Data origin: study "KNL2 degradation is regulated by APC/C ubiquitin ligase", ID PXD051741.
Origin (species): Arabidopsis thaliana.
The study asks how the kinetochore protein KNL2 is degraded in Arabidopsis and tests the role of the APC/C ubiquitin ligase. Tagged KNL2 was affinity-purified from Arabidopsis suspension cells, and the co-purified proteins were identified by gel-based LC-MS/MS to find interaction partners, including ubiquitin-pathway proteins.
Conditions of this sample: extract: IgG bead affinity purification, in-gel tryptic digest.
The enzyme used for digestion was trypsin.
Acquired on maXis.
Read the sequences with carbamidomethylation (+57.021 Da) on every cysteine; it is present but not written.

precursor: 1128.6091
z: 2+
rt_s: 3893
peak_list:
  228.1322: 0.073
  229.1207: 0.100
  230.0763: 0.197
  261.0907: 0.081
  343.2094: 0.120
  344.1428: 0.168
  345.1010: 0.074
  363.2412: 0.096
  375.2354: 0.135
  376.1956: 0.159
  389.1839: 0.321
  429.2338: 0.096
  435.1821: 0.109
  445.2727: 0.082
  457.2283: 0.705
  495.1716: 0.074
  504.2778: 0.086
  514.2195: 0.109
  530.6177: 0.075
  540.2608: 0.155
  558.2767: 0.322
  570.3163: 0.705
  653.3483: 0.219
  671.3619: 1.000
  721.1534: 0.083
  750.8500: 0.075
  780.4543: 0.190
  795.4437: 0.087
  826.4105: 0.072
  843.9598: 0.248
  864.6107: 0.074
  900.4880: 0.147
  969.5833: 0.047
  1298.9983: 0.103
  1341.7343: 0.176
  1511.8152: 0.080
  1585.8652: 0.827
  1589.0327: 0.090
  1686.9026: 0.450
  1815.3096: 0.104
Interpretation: DIDIITPFPLLTENAVESLR (prob. 0.90)
Modified residues: none
Molecular formula: C102H166N24O33
Precursor error: -0.6 ppm
Bond coverage: 8 of 19
Stretches of unproven order: D1-I2, P7-F8, P9-V16, S18-R20
Interpreted peaks: [(229.1207, "b2"), (344.1428, "b3"), (375.2354, "y3"), (429.2338, "a4"), (457.2283, "b4"), (504.2778, "y4"), (570.3163, "b5"), (653.3483, "b6-H2O"), (671.3619, "b6"), (843.9598, "y15++"), (900.4880, "y16++"), (1341.7343, "y12"), (1585.8652, "y14"), (1686.9026, "y15")]